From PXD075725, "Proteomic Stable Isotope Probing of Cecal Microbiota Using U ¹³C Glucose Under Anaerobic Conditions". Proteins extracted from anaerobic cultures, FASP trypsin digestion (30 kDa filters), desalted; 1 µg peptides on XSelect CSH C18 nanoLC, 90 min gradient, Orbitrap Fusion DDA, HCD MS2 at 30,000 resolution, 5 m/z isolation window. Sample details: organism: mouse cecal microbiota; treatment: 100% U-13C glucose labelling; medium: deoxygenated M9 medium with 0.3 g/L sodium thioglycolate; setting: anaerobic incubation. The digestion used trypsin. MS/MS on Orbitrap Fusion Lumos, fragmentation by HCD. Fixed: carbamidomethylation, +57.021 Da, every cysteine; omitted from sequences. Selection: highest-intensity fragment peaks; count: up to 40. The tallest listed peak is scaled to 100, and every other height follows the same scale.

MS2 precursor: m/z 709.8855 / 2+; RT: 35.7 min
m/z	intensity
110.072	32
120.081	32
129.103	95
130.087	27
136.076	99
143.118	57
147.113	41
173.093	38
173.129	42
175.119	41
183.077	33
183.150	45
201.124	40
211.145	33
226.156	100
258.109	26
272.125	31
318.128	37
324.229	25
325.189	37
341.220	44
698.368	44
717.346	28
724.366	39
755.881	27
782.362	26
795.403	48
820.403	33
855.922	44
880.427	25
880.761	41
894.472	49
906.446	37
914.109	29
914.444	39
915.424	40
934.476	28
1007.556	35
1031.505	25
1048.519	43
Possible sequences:
1. NSPIIVAGGYGVGSK	90%
Mods: none; Chemical formula: C63H103N17O20; Monoisotopic mass: 1417.7565 Da; Explained intensity: 31%; Precursor neutral mass: 1417.756 Da; Residues whose order the peaks leave open: N1-I4, G8-S14
Fragment ions: 147.113: y1, 724.366: y8, 795.403: y9, 894.472: y10, 1007.556: y11, 129.103: y1-H2O, 130.087: y1-NH3, 324.229: internal-PII, 341.220: internal-IVAG, 136.076: immonium Y